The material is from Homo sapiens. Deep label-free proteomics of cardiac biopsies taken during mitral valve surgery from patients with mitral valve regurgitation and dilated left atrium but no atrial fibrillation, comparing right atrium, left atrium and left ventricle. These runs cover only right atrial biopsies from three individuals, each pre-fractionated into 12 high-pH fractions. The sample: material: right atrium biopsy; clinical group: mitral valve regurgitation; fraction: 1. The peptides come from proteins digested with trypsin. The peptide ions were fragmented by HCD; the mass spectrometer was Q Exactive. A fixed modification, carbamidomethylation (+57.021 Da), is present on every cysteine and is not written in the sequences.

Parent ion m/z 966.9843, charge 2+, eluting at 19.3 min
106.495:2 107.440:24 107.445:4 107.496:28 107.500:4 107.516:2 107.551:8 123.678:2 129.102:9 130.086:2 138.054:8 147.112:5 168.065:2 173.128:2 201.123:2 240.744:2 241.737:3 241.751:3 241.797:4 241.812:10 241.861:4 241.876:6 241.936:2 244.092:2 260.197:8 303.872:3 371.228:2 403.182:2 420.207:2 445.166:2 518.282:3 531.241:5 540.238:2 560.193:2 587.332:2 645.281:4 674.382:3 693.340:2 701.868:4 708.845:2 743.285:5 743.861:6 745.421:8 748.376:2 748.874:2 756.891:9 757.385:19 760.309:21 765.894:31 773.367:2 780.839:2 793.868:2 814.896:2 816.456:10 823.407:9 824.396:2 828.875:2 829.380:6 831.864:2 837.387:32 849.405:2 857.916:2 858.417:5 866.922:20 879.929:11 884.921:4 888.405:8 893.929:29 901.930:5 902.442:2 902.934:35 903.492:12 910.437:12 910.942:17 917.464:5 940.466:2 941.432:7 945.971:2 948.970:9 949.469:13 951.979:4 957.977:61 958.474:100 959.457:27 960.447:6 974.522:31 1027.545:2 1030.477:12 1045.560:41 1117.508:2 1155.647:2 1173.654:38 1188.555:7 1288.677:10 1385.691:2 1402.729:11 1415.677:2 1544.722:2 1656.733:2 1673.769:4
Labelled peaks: 147.112 (y1 +K); 260.197 (y2 +L); 518.282 (y4 +EE); 674.382 (y5 +R); 745.421 (y6 +A); 816.456 (y7 +A); 903.492 (y8 +S); 974.522 (y9 +A); 1045.560 (y10 +A); 1173.654 (y11 +K); 587.332 (y11 2+); 1288.677 (y12 +D); 1402.729 (y13 +N); 701.868 (y13 2+); 765.894 (y14 2+ +Q); 823.407 (y15 2+ +D); 866.922 (y16 2+ +S); 910.437 (y17 2+ +S); 201.123 (b2 +LS); 403.182 (b4 +SD); 531.241 (b5 +Q); 645.281 (b6 +N); 760.309 (b7 +D); 888.405 (b8 +K); 1030.477 (b10 +AA); 1117.508 (b11 +S); 1188.555 (b12 +A); 1415.677 (b14 +AR); 1544.722 (b15 +E); 1673.769 (b16 +E); 837.387 (b16 2+); 893.929 (b17 2+ +L); 129.102 (y1-H2O); 130.086 (y1-NH3); 371.228 (y3-H2O); 1027.545 (y10-H2O); 1155.647 (y11-H2O); 1385.691 (y13-NH3); 756.891 (y14-H2O 2+); 757.385 (y14-NH3 2+); 814.896 (y15-NH3 2+); 857.916 (y16-H2O 2+); 858.417 (y16-NH3 2+); 901.930 (y17-NH3 2+); 743.285 (b7-NH3); 941.432 (b9-H2O); 1656.733 (b16-NH3); 828.875 (b16-NH3 2+); 884.921 (b17-H2O 2+); 173.128 (a2); 957.977 (p-H2O 2+); 958.474 (p-NH3 2+); 244.092 (internal DQ); 445.166 (internal SDQN); 910.942 (y17 2+ 13C)
Putative peptide: LSSDQNDKAASAAREELK
Confidence: 99%
Elemental formula: C78H133N25O32
Monoisotopic mass: 1931.9548 Da
Error: -0.4 ppm
Bonds covered: 17 of 17
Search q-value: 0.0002
Precursor neutral mass: 1931.954 Da
Stretches of unproven order: none